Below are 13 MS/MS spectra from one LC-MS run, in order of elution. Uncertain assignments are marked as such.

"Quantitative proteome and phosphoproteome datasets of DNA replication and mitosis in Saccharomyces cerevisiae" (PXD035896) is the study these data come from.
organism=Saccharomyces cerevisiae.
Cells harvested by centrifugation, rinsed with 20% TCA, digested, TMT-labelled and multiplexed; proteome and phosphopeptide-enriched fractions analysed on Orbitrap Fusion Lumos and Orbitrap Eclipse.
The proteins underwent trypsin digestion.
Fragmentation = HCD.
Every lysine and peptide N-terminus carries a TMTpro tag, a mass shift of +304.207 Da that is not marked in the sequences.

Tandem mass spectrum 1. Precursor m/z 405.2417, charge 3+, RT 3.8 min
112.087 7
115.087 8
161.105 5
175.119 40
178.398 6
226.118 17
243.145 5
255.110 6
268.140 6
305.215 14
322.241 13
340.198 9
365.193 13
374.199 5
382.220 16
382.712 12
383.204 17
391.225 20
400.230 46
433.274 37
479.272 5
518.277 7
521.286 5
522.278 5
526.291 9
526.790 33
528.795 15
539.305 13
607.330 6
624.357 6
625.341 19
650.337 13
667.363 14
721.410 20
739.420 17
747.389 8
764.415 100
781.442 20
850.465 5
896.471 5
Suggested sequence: QPQRPQR (0.50)
Interpreted peaks:
y1 +R	175.119
y3 +PQ	400.230
y6 +PQR	781.442
y6^2	391.225
b1 +Q	433.274
y3-H2O	382.220
y3-NH3	383.204
y4-NH3	539.305
y5-NH3	667.363
y6-NH3	764.415
y6-NH3^2	382.712
internal PQ	226.118
internal PQRP	479.272
internal PQRPQ	607.330
imm(R-NH3)	112.087
whole tag	305.215

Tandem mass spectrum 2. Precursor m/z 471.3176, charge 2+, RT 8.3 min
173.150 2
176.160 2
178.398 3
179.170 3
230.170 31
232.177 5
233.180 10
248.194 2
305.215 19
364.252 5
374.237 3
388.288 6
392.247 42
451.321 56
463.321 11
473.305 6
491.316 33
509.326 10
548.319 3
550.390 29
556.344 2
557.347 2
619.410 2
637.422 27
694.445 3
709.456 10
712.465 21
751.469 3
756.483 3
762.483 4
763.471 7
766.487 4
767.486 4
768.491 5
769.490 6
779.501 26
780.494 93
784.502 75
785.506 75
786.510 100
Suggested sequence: unknown

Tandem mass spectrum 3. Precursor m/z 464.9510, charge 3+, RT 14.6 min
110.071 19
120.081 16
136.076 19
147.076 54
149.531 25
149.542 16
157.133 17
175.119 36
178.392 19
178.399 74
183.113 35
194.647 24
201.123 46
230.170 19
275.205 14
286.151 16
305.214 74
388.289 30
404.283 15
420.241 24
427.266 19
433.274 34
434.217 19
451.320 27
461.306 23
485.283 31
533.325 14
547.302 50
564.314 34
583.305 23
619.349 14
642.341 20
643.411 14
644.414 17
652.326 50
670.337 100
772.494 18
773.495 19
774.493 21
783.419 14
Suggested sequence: none found

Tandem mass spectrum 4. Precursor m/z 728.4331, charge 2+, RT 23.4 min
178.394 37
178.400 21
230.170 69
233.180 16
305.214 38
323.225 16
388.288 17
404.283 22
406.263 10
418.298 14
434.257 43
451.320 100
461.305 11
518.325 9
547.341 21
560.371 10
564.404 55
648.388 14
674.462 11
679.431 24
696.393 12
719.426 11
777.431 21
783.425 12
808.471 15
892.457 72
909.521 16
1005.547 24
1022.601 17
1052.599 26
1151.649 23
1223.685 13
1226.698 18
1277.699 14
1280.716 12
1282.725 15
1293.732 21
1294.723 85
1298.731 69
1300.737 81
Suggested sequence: ELTEDLK (0.95)
Modifications: only the fixed ones | Formula: C52[13C]14H112N10[15N]4O21 | Monoisotopic mass: 1454.8478 Da | Precursor error: +2.7 ppm | Intensity explained: 42% | Order taken from the database: none
Interpreted peaks:
y1 +K	451.320
y2 +L	564.404
y3 +D	679.431
y4 +E	808.471
y5 +T	909.521
y6 +L	1022.601
b1 +E	434.257
b2 +L	547.341
b3 +T	648.388
b4 +E	777.431
b5 +D	892.457
b6 +L	1005.547
a1	406.263
p-H2O^2	719.426
whole tag	305.214

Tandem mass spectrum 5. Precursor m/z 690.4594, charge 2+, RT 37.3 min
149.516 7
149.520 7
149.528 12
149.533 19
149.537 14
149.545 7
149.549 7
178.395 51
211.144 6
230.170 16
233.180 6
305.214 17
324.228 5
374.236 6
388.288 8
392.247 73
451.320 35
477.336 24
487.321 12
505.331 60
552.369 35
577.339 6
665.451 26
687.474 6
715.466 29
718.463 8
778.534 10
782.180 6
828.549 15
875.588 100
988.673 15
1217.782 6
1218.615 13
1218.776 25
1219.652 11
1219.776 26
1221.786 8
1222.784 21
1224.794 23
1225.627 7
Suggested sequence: SIPIITK (0.95)
Modifications: only the fixed ones | Formula: C52[13C]14H116N10[15N]4O16 | Monoisotopic mass: 1378.9045 Da | Precursor error: -0.2 ppm | Intensity explained: 59% | Order taken from the database: none
Interpreted peaks:
y1 +K	451.320
y2 +T	552.369
y3 +I	665.451
y4 +I	778.534
y5 +P	875.588
y6 +I	988.673
b1 +S	392.247
b2 +I	505.331
b4 +PI	715.466
b5 +I	828.549
b2-H2O	487.321
a2	477.336
a4	687.474
internal IP	211.144
internal IPI	324.228
whole tag	305.214

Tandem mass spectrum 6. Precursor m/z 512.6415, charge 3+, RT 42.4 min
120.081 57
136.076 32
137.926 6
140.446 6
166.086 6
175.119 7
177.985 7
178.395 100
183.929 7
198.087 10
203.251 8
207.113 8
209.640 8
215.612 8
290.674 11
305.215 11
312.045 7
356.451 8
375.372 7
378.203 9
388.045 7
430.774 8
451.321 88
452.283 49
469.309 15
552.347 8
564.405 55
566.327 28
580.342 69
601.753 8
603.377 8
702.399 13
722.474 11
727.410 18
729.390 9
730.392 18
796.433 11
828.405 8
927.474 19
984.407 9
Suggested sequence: FQFSSALK (0.90)
Modifications: only the fixed ones | Formula: C60[13C]14H116N12[15N]4O18 | Monoisotopic mass: 1534.9005 Da | Precursor error: +1.4 ppm | Intensity explained: 48% | Order taken from the database: S5-A6
Interpreted peaks:
y1 +K	451.321
y2 +L	564.405
y4 +SA	722.474
b1 +F	452.283
b2 +Q	580.342
b3 +F	727.410
b4-H2O	796.433
a2	552.347
imm(F)	120.081
whole tag	305.215

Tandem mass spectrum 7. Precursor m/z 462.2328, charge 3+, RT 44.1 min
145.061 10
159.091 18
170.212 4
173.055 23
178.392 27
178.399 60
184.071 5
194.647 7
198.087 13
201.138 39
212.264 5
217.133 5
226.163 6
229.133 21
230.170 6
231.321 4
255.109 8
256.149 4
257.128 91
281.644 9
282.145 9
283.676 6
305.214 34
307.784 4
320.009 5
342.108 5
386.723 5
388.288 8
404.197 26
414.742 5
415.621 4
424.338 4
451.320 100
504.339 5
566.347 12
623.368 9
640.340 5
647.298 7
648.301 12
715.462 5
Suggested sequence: unassigned

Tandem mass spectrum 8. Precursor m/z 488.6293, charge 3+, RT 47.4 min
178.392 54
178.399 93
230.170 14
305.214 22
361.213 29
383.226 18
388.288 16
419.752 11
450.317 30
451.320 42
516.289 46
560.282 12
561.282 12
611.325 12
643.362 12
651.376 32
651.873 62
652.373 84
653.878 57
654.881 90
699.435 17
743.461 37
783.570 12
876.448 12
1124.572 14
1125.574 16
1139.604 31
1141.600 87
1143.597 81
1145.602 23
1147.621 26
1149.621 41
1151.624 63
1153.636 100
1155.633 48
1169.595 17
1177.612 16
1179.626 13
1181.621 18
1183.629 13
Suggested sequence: unknown

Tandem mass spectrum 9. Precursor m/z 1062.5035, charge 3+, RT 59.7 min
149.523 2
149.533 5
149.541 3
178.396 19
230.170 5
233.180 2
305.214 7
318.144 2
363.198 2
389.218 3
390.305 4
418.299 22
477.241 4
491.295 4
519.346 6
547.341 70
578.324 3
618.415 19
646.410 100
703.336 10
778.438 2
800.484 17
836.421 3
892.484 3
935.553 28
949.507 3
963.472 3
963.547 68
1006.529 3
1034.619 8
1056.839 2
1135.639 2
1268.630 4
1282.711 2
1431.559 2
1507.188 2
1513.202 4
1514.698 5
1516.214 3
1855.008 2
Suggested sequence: WSSLNNFDMDEMEFKPENSTR (0.90)
Modifications: only the fixed ones | Formula: C126[13C]14H211N31[15N]4O45S2 | Monoisotopic mass: 3184.5091 Da | Precursor error: -6.4 ppm | Intensity explained: 12% | Order taken from the database: S3-L4, F7-D8, M9-D10, E11-E13, P16-E17, S19-R21
Interpreted peaks:
y3 +STR	363.198
y4 +N	477.241
y6 +PE	703.336
y7 +K	1135.639
y8 +F	1282.711
y11^2 +EME	836.421
b1 +W	491.295
b2 +S	578.324
b4 +SL	778.438
b5 +N	892.484
b6 +N	1006.529
b8 +FD	1268.630
b10 +MD	1514.698
p-NH3^3	1056.839
whole tag	305.214

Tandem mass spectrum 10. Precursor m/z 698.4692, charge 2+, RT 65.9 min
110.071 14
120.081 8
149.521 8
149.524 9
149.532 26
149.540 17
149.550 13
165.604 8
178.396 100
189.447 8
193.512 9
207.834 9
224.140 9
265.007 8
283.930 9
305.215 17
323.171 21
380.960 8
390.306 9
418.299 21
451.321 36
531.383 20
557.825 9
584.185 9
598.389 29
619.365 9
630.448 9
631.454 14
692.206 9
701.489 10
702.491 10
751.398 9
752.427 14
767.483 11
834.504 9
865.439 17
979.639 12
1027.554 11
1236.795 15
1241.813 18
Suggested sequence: no reliable match

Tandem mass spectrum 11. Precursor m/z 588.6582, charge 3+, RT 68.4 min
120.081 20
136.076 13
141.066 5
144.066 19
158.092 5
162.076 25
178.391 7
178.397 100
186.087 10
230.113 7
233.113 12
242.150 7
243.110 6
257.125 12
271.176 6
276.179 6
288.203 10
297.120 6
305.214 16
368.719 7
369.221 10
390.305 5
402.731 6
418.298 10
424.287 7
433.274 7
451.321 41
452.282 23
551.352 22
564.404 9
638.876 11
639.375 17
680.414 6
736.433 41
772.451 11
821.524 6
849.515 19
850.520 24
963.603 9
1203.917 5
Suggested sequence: unknown

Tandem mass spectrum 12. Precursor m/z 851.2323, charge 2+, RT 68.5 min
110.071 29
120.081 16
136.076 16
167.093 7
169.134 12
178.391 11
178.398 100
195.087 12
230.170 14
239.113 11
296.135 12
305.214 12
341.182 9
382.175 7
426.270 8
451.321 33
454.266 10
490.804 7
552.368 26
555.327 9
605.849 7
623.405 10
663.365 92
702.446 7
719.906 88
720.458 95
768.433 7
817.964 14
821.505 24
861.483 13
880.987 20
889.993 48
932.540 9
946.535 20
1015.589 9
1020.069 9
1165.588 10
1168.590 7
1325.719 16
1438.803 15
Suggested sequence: no reliable match

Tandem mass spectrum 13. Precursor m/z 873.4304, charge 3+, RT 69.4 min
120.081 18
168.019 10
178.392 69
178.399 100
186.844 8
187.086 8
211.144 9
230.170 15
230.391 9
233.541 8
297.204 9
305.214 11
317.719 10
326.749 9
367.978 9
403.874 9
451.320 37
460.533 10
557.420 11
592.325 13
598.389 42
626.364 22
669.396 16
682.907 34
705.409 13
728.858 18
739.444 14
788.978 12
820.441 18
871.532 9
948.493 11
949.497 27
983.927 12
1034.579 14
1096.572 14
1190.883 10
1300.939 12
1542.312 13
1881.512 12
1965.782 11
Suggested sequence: no peptide assigned